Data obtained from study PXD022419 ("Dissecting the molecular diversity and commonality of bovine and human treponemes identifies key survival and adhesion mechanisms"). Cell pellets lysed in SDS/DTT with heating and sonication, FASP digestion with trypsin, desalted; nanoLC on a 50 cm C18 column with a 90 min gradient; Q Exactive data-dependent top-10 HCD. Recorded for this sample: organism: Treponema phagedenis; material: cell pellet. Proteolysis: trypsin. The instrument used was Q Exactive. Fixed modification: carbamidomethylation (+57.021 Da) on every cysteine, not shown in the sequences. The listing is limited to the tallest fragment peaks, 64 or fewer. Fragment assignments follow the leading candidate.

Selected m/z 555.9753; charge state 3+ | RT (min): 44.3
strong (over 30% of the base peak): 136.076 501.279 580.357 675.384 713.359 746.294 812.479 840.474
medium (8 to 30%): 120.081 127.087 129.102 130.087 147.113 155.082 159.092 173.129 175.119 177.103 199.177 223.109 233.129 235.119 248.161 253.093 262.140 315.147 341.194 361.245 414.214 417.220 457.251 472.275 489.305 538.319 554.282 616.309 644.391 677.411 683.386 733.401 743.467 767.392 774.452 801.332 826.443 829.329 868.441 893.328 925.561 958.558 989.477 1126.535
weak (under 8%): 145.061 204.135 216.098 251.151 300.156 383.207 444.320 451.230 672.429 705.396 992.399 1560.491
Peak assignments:
imm(Y)	136.076
y1+	175.119
y3-NH3+	383.207
y4+	501.279
b5+	580.357
y5+	616.309
b6+	677.411
y6+	713.359
a7+	812.479
y7+	826.443
b7+	840.474
Sequence: VRLPNPYIPDTPQR
How sure: 0.99
Precursor mass error: +2.5 ppm
Bonds covered: 7 of 13
Observed mass: 1664.904 Da
Order not shown by the fragments: V1-N5, T11-Q13
Looks chimeric with: YLHDCGM[Oxidation]VWQLTK (3+), giving y1+ 147.113, y2+ 248.161, y3+ 361.245, b3+ 414.214, y4+ 489.305, y5+ 675.384, b6+ 746.294, y6+ 774.452, b7+ 893.328, b8+ 992.399